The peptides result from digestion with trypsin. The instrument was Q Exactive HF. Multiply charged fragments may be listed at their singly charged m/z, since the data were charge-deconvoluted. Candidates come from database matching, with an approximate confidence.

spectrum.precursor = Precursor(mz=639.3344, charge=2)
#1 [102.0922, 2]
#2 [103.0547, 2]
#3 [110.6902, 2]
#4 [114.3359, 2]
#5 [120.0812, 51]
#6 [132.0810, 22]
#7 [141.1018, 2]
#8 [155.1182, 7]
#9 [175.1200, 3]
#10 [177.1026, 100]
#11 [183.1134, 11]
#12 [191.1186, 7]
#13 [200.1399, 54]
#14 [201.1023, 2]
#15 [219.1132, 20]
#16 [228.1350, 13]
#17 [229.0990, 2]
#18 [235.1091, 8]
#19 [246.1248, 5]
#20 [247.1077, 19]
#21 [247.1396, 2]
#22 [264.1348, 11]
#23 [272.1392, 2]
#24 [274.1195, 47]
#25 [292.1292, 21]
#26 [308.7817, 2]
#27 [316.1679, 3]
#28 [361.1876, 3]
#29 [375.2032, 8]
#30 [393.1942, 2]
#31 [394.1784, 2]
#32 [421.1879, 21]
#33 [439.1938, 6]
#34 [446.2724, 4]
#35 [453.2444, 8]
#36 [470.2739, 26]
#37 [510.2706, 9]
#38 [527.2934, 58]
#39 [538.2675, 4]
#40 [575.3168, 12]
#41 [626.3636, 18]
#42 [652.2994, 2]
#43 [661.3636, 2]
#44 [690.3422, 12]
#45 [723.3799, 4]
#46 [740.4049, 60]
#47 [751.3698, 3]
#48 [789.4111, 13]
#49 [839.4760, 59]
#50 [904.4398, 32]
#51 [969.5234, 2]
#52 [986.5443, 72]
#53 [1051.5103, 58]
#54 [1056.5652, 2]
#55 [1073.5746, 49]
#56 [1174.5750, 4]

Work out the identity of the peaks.
175.1200 y1; 470.2739 y4; 527.2934 y5; 626.3636 y6; 740.4049 y7; 839.4760 y8; 986.5443 y9; 1073.5746 y10; 292.1292 b2; 439.1938 b3; 538.2675 b4; 751.3698 b6; 453.2444 y4-NH3; 510.2706 y5-NH3; 723.3799 y7-NH3; 969.5234 y9-NH3; 274.1195 b2-H2O; 421.1879 b3-H2O; 177.1026 a1; 264.1348 a2; 235.1091 int(SF); 361.1876 int(FVN); 120.0812 imm F

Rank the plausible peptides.
(+57.02)-FSFVNVGPPTR 0.85

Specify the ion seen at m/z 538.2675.
m/z: 538.2675 | Ion: b4 | Description: the first 4 residues (FSFV), charge 1+